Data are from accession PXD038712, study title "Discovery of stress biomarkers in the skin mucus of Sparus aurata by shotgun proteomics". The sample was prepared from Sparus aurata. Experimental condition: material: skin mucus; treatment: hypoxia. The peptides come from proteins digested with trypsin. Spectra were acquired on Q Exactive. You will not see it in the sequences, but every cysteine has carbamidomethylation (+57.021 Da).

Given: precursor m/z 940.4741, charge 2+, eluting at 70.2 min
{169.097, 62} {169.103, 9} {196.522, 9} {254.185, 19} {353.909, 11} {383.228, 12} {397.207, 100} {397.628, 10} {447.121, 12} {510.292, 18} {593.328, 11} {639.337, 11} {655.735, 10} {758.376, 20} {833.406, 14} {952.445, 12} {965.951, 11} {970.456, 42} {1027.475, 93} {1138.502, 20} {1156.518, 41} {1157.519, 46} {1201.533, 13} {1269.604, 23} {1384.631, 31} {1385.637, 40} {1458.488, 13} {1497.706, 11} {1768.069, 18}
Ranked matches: {"LTPAIDIEGPDTNNQGPK": "good"}
Modifications: none
Calculated mass: 1878.9323 Da
Source protein: AHNAK nucleoprotein (AHNAK, A0A671VWS5)
Species: Sparus aurata
Matched peaks: 169.097 is int PA; 383.228 is b4+; 397.207 is int PAID; 510.292 is int PAIDI; 593.328 is b6-H2O+; 639.337 is int PAIDIE; 758.376 is y7+; 833.406 is y16++; 952.445 is y9-H2O+; 970.456 is y9+; 1027.475 is y10+; 1138.502 is y11-H2O+; 1156.518 is y11+; 1157.519 is y11+ 13C; 1269.604 is y12+; 1384.631 is y13+; 1385.637 is y13+ 13C; 1497.706 is y14+